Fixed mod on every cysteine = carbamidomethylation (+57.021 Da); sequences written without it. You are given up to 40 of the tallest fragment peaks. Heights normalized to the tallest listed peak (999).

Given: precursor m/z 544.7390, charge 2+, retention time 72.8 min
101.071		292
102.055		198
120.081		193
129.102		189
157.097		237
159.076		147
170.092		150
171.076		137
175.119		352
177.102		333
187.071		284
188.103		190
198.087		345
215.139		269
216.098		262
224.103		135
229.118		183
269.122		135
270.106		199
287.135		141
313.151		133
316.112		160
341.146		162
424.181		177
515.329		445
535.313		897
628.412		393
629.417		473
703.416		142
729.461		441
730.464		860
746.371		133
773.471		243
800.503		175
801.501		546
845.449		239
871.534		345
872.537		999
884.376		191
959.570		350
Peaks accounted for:
m/z 884.38: y7
m/z 129.10: y1-H2O
m/z 177.10: a2
m/z 102.06: E immonium
m/z 120.08: F immonium
Top candidate: GFSWYEDGK
How sure: tentative, 60%
Lower-ranked matches: anything else - tentative, 40%

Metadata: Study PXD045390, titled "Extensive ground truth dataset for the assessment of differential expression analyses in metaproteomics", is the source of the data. The proteins had been digested by trypsin. Peptides were fragmented with HCD and the spectra were recorded on Orbitrap Exploris 480.